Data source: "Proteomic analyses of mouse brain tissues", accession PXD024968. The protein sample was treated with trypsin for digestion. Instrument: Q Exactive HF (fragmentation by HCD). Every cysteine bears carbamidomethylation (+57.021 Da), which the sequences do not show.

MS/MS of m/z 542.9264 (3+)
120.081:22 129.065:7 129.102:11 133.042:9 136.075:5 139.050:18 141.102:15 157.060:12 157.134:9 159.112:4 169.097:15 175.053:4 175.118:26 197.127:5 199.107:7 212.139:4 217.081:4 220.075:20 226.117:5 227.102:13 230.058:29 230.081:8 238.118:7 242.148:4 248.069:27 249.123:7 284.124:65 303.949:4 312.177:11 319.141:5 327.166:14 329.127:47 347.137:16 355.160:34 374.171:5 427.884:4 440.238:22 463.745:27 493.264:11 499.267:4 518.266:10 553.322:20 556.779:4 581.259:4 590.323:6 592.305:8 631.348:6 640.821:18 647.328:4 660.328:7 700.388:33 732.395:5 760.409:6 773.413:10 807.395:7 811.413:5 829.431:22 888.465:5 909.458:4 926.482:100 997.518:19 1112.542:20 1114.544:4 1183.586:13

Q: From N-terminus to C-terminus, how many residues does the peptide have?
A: Number of residues: 14.

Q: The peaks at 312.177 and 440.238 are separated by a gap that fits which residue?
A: gap=128.061; residue=glutamine (Q); residue mass=128.059

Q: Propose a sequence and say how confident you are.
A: CSVPADAPEFIQHR [confident, 99%]

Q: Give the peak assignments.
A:
ion	m/z
y7	926.482
int. PAD	284.124
b3-H2O	329.127
int. PADA	355.160
y5	700.388
b2-H2O	230.058
b2	248.069
y7²⁺	463.745
y1	175.118
imm(F)	120.081
y6	829.431
y3	440.238
y9	1112.542
y4	553.322
a2	220.075
y8	997.518
y11²⁺	640.821
b3	347.137
int. PA	169.097
int. PA-CO	141.102
int. PE	227.102
y10	1183.586
y2	312.177
a1	133.042
int. PE-CO	199.107
a3	319.141
y6-H2O	811.413
int. PEF	374.171
int. VP	197.127
y9²⁺	556.779
int. PADAPE	581.259
y8²⁺	499.267
y7-NH3	909.458
int. IQ	242.148

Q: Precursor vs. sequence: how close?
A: The error is -2.9 ppm, given a calculated m/z of 542.9280.

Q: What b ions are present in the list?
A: b2 and b3.